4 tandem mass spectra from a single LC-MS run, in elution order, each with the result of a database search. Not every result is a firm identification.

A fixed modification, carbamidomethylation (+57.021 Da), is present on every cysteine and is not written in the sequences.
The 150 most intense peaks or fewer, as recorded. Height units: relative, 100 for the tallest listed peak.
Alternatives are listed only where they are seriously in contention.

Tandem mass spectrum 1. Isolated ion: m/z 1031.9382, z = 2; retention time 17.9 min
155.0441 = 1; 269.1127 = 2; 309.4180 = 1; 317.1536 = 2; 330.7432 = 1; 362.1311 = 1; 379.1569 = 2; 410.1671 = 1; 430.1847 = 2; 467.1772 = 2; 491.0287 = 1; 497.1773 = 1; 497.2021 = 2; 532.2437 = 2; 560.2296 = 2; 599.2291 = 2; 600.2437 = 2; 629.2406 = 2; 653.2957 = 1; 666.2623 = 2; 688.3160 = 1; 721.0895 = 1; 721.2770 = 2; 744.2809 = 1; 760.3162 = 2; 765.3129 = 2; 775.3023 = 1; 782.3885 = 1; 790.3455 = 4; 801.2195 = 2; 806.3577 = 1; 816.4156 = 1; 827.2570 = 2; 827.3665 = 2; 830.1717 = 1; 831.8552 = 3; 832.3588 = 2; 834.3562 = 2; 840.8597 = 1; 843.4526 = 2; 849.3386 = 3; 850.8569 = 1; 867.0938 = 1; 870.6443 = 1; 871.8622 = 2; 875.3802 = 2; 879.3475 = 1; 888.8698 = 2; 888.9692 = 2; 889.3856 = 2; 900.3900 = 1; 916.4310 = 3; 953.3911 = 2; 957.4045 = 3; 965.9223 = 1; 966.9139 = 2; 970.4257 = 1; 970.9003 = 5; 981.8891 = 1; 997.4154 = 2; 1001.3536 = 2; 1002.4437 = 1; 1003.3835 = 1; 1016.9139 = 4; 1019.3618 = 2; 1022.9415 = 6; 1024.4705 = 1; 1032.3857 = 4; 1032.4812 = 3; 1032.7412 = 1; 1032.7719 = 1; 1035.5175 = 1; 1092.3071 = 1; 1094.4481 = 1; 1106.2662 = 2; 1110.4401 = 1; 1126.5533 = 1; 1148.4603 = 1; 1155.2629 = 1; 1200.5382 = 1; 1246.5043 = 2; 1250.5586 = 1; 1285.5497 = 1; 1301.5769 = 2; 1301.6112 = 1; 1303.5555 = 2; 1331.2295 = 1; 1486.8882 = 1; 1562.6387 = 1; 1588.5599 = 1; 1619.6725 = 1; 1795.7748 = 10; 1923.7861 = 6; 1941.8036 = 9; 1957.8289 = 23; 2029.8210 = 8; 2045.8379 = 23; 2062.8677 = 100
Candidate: QSSAASNNRPNSSYDTNYS - 85%
Precursor mass error: -0.3 ppm; Backbone bonds with an ion: 10 of 18; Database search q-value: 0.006; Precursor neutral mass: 2061.862 Da
Annotation: 269.1127: y(2) | 599.2291: y(5) | 849.3386: y(7) | 1303.5555: y(11) | 532.2437: b(6) | 760.3162: b(8) | 916.4310: b(9) | 1301.5769: b(13) | 790.3455: b(15)(2+) | 840.8597: b(16)(2+) | 1957.8289: b(18) | 467.1772: y(4)-NH3 | 744.2809: y(6)-H2O | 1285.5497: y(11)-H2O | 871.8622: y(16)-H2O(2+) | 629.2406: b(7)-NH3 | 1562.6387: b(15)-NH3 | 831.8552: b(16)-H2O(2+) | 888.8698: b(17)-H2O(2+) | 889.3856: b(17)-NH3(2+) | 970.4257: b(18)-H2O(2+) | 970.9003: b(18)-NH3(2+) | 1022.9415: prec-H2O(2+) | 2062.8677: prec | 832.3588: b(16)-H2O(2+) 13C

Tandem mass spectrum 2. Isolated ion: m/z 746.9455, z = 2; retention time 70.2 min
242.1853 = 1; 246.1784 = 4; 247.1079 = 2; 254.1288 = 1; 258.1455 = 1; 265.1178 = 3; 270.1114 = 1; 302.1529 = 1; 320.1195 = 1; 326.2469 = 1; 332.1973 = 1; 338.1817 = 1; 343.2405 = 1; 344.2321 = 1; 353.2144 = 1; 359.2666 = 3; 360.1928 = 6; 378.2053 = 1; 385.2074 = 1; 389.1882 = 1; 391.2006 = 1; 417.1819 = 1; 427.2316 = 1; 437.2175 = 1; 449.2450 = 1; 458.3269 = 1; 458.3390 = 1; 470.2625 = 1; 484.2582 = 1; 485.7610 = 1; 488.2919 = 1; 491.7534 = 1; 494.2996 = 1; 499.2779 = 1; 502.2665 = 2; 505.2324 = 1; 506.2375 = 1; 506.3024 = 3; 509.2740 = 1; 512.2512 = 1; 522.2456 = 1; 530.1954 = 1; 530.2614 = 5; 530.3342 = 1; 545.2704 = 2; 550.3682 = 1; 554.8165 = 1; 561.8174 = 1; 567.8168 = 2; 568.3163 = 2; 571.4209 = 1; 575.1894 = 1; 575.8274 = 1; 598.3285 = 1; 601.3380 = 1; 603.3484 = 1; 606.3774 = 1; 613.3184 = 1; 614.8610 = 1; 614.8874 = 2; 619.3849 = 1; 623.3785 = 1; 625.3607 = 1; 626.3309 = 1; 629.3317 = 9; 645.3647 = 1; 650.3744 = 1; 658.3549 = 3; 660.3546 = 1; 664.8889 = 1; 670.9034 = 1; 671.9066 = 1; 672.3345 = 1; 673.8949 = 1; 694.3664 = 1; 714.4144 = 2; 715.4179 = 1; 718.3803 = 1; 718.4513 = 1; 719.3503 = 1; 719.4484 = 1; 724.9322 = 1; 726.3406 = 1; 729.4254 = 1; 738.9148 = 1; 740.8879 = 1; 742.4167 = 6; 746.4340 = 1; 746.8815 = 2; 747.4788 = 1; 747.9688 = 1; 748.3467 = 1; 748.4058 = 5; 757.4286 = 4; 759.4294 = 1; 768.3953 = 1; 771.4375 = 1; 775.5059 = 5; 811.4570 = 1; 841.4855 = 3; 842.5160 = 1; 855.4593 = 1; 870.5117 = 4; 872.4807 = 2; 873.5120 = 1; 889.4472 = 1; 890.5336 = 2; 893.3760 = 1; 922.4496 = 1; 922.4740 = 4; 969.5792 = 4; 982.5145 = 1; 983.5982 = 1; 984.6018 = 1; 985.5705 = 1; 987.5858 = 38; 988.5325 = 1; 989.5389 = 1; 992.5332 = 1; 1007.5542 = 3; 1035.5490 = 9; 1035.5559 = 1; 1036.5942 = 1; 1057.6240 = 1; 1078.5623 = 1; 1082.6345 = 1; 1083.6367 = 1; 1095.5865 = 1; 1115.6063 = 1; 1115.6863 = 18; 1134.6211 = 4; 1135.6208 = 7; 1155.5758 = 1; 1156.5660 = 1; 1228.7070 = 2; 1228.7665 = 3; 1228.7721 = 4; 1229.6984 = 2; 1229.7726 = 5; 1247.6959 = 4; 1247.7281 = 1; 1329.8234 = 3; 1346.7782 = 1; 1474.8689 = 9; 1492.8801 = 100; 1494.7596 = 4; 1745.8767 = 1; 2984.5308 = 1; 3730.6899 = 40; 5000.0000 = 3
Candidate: YTIKLVSNNISIK - 80%
Precursor neutral mass: 1491.876 Da
Annotation: 987.5858: y(9) | 494.2996: y(9)(2+) | 1115.6863: y(10) | 1228.7665: y(11) | 614.8874: y(11)(2+) | 1329.8234: y(12) | 265.1178: b(2) | 378.2053: b(3) | 506.3024: b(4) | 619.3849: b(5) | 718.4513: b(6) | 1346.7782: b(12) | 673.8949: b(12)(2+) | 242.1853: y(2)-H2O | 757.4286: y(7)-H2O | 969.5792: y(9)-H2O | 606.3774: y(11)-NH3(2+) | 247.1079: b(2)-H2O | 360.1928: b(3)-H2O | 488.2919: b(4)-H2O | 664.8889: b(12)-H2O(2+) | 1492.8801: prec

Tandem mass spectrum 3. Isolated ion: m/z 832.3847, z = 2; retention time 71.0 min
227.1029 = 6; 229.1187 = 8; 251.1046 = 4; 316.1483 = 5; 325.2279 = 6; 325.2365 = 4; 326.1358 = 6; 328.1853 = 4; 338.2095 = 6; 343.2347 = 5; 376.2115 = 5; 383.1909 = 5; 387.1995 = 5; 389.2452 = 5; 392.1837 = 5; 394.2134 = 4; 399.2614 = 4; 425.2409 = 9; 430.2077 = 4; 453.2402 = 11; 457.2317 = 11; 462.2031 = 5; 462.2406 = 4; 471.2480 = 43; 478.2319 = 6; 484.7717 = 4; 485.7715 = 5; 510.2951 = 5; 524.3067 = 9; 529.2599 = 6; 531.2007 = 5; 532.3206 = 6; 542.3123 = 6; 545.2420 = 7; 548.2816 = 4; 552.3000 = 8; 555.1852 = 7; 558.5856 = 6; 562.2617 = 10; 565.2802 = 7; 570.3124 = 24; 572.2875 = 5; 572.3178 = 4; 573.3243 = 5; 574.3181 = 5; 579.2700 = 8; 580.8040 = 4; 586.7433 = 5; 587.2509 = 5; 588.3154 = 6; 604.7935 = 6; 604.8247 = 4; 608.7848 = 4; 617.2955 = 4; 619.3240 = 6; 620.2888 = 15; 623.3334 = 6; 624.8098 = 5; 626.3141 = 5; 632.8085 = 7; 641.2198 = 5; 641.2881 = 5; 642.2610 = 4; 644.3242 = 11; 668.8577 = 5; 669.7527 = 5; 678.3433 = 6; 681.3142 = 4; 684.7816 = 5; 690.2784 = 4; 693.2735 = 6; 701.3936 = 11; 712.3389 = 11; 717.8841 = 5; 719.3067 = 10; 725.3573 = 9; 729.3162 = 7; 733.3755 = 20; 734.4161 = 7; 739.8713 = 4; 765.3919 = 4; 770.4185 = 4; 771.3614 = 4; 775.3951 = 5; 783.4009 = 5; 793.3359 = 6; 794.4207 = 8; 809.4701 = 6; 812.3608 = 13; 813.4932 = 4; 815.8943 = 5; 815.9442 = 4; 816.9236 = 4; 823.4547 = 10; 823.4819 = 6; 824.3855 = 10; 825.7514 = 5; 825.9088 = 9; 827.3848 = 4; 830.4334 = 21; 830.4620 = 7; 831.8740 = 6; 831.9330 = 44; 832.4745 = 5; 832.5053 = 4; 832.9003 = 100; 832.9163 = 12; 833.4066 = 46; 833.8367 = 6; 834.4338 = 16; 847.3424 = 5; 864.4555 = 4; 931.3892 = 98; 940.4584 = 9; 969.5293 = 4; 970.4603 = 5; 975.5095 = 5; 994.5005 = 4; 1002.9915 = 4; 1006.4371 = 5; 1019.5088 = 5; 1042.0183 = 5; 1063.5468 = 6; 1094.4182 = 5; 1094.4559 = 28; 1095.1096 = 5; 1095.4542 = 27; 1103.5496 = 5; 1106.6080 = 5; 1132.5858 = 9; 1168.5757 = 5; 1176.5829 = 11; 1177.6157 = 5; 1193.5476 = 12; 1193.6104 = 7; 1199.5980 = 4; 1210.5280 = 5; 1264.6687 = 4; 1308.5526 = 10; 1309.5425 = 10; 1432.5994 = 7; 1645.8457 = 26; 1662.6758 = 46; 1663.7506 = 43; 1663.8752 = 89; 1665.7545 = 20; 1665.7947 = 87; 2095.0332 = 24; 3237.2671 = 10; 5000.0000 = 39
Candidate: EILDVYPDGDAWDR - 90%
Precursor mass error: +1.4 ppm; Backbone bonds with an ion: 6 of 13; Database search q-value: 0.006; Precursor neutral mass: 1662.755 Da
Annotation: 719.3067: y(6) | 931.3892: y(8) | 1094.4559: y(9) | 1308.5526: y(11) | 471.2480: b(4) | 570.3124: b(5) | 733.3755: b(6) | 830.4334: b(7) | 529.2599: y(4)-H2O | 338.2095: b(3)-H2O | 453.2402: b(4)-H2O | 552.3000: b(5)-H2O | 1663.7506: prec | 328.1853: int(LDV) | 1095.4542: y(9) 13C

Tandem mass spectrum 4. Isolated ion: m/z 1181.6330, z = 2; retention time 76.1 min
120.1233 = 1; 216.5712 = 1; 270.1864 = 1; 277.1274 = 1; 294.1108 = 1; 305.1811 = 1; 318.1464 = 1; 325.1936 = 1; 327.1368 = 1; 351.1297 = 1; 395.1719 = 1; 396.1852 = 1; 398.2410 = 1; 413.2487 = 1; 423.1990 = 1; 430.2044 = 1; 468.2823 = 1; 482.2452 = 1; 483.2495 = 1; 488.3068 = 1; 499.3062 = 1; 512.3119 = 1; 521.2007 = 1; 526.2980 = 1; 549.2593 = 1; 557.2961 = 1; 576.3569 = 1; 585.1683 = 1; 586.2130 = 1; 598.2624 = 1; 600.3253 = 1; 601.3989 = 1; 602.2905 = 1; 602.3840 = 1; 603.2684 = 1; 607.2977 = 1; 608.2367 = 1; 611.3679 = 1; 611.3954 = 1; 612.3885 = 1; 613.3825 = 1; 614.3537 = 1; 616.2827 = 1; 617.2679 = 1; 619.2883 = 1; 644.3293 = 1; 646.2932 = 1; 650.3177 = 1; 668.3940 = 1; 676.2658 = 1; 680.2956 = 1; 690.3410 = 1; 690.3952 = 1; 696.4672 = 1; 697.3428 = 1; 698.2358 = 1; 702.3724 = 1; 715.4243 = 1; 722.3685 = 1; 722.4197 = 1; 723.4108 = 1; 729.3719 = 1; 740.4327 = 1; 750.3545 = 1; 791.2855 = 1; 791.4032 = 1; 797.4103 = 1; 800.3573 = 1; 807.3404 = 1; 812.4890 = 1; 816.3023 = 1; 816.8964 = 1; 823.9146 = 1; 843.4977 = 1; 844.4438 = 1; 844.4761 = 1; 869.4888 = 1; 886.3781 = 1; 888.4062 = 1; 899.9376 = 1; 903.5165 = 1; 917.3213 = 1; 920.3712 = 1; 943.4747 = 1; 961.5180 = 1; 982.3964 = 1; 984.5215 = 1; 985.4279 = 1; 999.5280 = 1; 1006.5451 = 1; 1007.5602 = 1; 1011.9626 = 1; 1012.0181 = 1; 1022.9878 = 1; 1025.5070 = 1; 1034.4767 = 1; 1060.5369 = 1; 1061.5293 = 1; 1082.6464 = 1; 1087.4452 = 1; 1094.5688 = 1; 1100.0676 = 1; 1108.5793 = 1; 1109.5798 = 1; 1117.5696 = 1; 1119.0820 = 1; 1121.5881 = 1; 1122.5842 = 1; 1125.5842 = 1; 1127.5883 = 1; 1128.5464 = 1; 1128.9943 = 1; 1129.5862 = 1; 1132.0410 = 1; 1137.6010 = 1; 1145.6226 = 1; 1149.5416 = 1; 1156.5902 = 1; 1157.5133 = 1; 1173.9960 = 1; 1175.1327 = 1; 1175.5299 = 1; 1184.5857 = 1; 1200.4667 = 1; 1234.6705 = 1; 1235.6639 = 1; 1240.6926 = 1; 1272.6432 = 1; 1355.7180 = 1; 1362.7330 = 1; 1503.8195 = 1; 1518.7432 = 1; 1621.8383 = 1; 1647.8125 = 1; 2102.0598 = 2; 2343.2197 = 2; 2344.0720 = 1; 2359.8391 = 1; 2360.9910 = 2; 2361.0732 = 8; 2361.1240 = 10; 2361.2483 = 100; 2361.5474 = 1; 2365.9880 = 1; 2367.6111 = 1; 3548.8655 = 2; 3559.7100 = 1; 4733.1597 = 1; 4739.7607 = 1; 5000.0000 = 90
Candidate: LKLQIEQM[Oxidation]QIDYQNLLDIK - 45%
Precursor neutral mass: 2361.251 Da
Annotation: 488.3068: y(4) | 601.3989: y(5) | 715.4243: y(6) | 843.4977: y(7) | 1006.5451: y(8) | 1121.5881: y(9) | 1234.6705: y(10) | 1362.7330: y(11) | 1647.8125: b(13) | 1108.5793: b(18)(2+) | 1100.0676: b(18)-NH3(2+) | 1122.5842: y(9) 13C | 1235.6639: y(10) 13C

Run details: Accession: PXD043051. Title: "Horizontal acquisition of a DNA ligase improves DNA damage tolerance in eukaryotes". The specimen is from Adineta vaga. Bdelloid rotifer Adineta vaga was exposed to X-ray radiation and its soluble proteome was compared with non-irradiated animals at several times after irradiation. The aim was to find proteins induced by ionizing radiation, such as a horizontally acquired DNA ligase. Conditions of this sample: material: whole animal soluble protein extract. Peptides were generated by digestion with trypsin. Run on timsTOF Pro.